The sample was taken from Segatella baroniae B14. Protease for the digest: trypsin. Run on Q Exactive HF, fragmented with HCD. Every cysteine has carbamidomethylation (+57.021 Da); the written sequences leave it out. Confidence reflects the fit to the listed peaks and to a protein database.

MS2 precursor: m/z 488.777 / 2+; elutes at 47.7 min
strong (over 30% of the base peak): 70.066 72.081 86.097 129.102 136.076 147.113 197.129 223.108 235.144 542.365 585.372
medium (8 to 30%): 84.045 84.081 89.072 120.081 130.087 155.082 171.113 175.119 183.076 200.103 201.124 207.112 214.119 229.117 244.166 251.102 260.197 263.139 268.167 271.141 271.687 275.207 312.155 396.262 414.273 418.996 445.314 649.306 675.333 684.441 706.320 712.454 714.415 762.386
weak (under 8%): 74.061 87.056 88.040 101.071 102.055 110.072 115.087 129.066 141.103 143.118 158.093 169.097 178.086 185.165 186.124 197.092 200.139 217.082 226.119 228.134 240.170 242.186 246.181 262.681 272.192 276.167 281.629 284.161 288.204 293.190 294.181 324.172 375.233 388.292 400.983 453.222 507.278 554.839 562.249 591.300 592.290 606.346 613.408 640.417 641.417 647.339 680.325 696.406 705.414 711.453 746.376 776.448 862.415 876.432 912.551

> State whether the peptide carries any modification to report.
No, none.

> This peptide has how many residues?
Its length is 8 residues.

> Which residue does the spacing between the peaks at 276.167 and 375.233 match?
The interval measures 99.066 and matches valine (V), residue mass 99.068.

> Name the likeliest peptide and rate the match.
YVEPLVTR
Confidence: strong, 95%

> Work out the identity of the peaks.
70.07 (immonium P) | 72.08 (immonium V) | 74.06 (immonium T) | 84.05 (immonium E-H2O) | 86.10 (immonium L/I) | 102.06 (immonium E) | 136.08 (immonium Y) | 158.09 (y1-NH3) | 175.12 (y1) | 235.14 (a2) | 263.14 (b2) | 276.17 (y2) | 293.19 (y5 2+) | 375.23 (y3) | 585.37 (y5) | 696.41 (y6-H2O) | 714.42 (y6)

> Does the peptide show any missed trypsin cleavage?
No missed sites.

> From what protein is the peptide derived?
Large ribosomal subunit protein bL17 (rplQ, D8E033), residues 47 to 54.